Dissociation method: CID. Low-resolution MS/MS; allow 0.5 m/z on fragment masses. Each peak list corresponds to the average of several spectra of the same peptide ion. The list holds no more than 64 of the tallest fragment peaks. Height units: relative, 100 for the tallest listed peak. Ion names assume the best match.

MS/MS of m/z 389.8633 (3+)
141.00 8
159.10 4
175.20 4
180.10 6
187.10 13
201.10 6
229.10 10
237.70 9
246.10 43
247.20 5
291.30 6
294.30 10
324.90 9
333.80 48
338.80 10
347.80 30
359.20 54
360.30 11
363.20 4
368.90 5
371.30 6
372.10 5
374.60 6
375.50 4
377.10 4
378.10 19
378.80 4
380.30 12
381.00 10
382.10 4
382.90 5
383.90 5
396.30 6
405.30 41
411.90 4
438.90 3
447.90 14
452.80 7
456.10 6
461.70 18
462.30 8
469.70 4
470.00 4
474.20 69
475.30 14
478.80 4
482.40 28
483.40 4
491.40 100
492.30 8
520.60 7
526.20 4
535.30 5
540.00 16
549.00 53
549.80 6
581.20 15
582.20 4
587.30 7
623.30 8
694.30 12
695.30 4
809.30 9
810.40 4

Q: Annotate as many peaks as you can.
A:
175.20: y1
246.10: y2
359.20: y3
180.10: y3++
474.20: y4
237.70: y4++
587.30: y5
294.30: y5++
491.40: y9++
549.00: y10++
187.10: b2
581.20: b6
694.30: b7
347.80: b7++
809.30: b8
405.30: b8++
461.70: b9++
229.10: y2-NH3
482.40: y9-H2O++
377.10: b4-H2O
338.80: b7-H2O++
159.10: a2
378.10: b4-NH3 or y7-H2O++
360.30: y3 13C
475.30: y4 13C
582.20: b6 13C
695.30: b7 13C
810.40: b8 13C

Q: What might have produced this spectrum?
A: ADAHGELDLAR
Estimated confidence: 0.99